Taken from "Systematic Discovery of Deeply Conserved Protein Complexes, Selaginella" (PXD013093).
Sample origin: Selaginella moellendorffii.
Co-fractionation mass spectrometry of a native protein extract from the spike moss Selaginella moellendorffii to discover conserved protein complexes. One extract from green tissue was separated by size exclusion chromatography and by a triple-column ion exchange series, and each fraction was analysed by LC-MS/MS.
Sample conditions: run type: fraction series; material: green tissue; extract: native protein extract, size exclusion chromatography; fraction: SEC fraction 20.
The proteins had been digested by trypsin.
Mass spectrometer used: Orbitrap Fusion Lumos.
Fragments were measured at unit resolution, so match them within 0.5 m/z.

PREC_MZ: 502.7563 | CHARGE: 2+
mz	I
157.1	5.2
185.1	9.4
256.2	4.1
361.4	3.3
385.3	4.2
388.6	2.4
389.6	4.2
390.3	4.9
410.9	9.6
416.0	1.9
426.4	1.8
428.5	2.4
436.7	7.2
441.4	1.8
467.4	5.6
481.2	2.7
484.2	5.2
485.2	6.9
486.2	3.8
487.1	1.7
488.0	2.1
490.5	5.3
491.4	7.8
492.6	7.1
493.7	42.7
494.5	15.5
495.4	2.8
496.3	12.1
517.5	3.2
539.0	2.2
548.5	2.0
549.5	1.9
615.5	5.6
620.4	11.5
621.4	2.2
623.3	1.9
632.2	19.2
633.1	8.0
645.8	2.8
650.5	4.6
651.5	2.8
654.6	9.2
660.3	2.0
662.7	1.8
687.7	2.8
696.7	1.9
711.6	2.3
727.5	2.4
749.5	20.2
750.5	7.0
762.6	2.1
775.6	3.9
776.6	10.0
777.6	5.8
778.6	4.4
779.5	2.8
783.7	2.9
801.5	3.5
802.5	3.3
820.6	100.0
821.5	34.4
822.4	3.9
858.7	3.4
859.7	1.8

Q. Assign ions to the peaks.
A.
  390.3 y3 +WGK
  491.4 y4 +T
  620.4 y5 +E
  749.5 y6 +E
  820.6 y7 +A
  410.9 y7^2+
  185.1 b2 +AL
  256.2 b3 +A
  385.3 b4 +E
  615.5 b6 +ET
  801.5 b7 +W
  858.7 b8 +G
  496.3 b5-H2O
  493.7 parent-H2O^2+
  621.4 y5 isotope
  750.5 y6 isotope
  821.5 y7 isotope
  859.7 b8 isotope

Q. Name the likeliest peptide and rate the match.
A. ALAEETWGK
Assignment confidence: 99%
Close rivals: -

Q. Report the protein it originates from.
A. Calreticulin (SELMODRAFT_443701, D8S3P2), residues 351 to 359 (not unique: other genes encoding it, 1).